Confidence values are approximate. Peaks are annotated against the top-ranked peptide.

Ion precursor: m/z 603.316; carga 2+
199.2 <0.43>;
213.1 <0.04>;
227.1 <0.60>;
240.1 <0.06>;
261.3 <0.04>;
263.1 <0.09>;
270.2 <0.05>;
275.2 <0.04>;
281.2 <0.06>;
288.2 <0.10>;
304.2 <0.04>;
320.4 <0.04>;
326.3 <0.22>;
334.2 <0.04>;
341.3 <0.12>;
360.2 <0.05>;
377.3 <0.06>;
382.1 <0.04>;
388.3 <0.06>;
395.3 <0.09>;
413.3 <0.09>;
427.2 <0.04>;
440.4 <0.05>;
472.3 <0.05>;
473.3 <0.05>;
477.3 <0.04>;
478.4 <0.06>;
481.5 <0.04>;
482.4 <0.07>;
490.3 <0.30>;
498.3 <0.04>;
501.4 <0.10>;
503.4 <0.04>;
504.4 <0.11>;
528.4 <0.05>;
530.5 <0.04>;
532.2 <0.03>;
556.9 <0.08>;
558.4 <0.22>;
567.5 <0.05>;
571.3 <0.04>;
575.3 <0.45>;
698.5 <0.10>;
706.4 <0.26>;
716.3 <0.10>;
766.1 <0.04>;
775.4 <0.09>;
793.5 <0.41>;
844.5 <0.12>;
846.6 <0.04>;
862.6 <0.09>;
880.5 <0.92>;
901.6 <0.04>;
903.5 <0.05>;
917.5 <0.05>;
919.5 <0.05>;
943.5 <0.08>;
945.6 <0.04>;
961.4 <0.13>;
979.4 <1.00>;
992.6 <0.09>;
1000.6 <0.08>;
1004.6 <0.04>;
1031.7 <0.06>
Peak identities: 304.2 = y2 +ER, 490.3 = y3 +W, 706.4 = y5 +DT, 793.5 = y6 +S, 880.5 = y7 +S, 979.4 = y8 +V, 227.1 = b2 +LL, 326.3 = b3 +V, 413.3 = b4 +S, 716.3 = b7 +SDT, 775.4 = y6-H2O, 961.4 = y8-H2O, 395.3 = b4-H2O, 482.4 = b5-H2O, 698.5 = b7-H2O, 199.2 = a2
Possible sequences: {"LLVSSDTWER": "99%"}
Molecular formula: C53H84N14O18; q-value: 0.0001; Measured neutral mass: 1204.617 Da

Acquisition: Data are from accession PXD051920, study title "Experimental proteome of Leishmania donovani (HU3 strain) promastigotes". The sample under study is from Leishmania donovani. The sample: strain: HU3; material: promastigote cells; time: mid-logarithmic growth phase; medium: RPMI with 10% fetal bovine serum and hemin. Peptides were generated by digestion with trypsin. MS/MS acquired on LTQ Orbitrap Velos. Fragment m/z values are accurate only to about 0.5.